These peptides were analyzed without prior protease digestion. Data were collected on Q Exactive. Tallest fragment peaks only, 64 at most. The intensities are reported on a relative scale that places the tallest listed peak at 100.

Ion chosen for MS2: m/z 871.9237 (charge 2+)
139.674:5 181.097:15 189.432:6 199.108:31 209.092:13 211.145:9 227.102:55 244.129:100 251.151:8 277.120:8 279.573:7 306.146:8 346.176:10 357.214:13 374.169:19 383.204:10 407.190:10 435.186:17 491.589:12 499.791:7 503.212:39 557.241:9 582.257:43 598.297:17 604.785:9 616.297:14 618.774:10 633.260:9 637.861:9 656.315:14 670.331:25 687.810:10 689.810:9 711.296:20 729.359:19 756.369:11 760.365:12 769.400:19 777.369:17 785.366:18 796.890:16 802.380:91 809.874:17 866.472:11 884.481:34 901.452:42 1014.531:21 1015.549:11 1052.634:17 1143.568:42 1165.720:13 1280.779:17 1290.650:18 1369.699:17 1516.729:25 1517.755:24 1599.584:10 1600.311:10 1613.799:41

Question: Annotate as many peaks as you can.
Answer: 383.204 y3 +HIN, 598.297 y5 +TN, 802.380 y7 +GF, 901.452 y8 +V, 1014.531 y9 +I, 1143.568 y10 +E, 1290.650 y11 +F, 1516.729 y13 +PE, 1613.799 y14 +P, 227.102 b2 +EP, 785.366 y7-NH3, 209.092 b2-H2O, 306.146 b3-H2O, 435.186 b4-H2O, 582.257 b5-H2O, 711.296 b6-H2O, 796.890 b14-H2O²⁺, 199.108 a2, 251.151 internal HI, 277.120 internal EF, 374.169 internal PEF, 503.212 internal PEFE, 616.297 internal PEFEI

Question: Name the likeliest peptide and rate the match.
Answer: EPPEFEIVGFTNHIN (confidence 99%)

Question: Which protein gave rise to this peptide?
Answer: Interferon alpha/beta receptor 2 (IFNAR2, P48551), residues 135 to 149.

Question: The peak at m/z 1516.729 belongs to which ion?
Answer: m/z 1516.729 is due to y13, that is, the last 13 residues (PEFEIVGFTNHIN), charge 1+.

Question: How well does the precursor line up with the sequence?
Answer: Theoretical m/z = 871.9229, thus error = +1.0 ppm.